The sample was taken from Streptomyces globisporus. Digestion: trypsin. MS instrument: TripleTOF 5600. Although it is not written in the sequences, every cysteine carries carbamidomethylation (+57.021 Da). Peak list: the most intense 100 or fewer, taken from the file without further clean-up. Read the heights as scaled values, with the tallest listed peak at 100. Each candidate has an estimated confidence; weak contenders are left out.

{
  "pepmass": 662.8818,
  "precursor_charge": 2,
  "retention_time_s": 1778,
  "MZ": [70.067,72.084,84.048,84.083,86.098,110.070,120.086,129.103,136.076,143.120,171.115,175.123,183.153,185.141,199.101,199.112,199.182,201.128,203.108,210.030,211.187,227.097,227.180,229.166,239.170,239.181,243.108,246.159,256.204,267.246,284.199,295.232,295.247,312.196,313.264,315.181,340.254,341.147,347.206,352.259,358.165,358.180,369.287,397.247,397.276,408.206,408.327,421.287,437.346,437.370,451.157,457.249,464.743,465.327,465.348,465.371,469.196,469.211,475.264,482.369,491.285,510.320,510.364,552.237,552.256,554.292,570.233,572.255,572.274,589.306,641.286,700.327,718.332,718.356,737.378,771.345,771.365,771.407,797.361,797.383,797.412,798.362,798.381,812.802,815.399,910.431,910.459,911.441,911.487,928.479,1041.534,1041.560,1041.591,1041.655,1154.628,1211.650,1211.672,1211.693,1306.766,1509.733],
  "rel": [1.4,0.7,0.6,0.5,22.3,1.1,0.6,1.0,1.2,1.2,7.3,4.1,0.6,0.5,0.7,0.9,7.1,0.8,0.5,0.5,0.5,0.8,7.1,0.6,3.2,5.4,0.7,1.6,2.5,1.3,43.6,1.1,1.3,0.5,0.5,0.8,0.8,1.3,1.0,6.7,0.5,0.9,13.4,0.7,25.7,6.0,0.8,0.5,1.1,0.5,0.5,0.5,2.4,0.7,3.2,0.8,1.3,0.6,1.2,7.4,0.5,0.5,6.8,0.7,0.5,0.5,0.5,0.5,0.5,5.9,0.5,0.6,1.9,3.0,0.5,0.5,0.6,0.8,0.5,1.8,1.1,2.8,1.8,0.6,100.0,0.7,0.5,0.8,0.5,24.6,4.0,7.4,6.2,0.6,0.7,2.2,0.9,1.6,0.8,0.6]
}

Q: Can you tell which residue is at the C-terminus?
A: Arginine, symbol R.

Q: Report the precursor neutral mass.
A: Evaluating 2 × (m/z − 1.00728) gives 1323.749 Da.

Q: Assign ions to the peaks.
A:
mz,ion
175.12,y1+ +R
246.16,y2+ +A
347.21,y3+ +T
475.26,y4+ +Q
589.31,y5+ +N
718.36,y6+ +E
815.40,y7+ +P
408.21,y7++
928.48,y8+ +L
464.74,y8++
1041.56,y9+ +L
1211.69,y11+ +GL
171.12,b2+ +IG
284.20,b3+ +L
397.28,b4+ +L
510.36,b5+ +L
457.25,y4-H2O+
572.27,y5-NH3+
700.33,y6-H2O+
797.38,y7-H2O+
798.38,y7-NH3+
143.12,a2+
256.20,a3+
369.29,a4+
482.37,a5+
243.11,int(NQ)
341.15,int(PEN)
70.07,immonium P
86.10,immonium L/I

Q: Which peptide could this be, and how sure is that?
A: IGLLLPENQTAR - 99%

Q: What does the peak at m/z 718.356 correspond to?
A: It is y6+ at m/z 718.356: the last 6 residues (ENQTAR), charge 1+.

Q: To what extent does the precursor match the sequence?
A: From the calculated m/z, 662.8828, an error of -1.5 ppm follows.